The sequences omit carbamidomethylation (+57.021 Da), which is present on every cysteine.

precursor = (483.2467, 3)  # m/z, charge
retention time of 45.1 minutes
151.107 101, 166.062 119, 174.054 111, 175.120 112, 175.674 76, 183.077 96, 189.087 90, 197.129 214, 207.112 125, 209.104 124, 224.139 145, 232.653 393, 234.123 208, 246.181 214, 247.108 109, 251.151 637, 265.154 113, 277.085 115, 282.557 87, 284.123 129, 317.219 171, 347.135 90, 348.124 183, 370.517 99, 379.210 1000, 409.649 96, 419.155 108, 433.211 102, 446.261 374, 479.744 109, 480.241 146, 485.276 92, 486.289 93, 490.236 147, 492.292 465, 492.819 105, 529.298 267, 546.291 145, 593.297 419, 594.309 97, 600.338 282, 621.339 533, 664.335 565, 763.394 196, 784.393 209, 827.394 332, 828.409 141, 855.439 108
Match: IHQIEYAM[Oxidation]EAVK (fair, 75%); or LHQIEYAM[Oxidation]EAVK (speculative, 25%)
These differ only by I and L, which have the same mass.
Observed mass: 1446.718 Da
Ions assigned, taking the likeliest candidate: 379.210 b(3), 251.151 b(2), 664.335 y(6), 621.339 b(5), 492.292 b(4), 593.297 y(5), 446.261 y(4), 827.394 y(7), 600.338 y(6)-CH4SO, 529.298 y(5)-CH4SO, 246.181 y(2), 784.393 b(6), 763.394 y(7)-CH4SO, 348.124 internal AM[Oxidation]E, 317.219 y(3), 277.085 internal M[Oxidation]E, 855.439 b(7)

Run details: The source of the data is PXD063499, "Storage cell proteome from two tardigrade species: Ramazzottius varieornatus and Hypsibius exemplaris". Species in the dataset: Ramazzottius varieornatus and Hypsibius exemplaris. The sample: material: storage cells; treatment: starved 48 h. Enzyme: trypsin. Fragmentation by HCD; spectra measured on Orbitrap Exploris 480.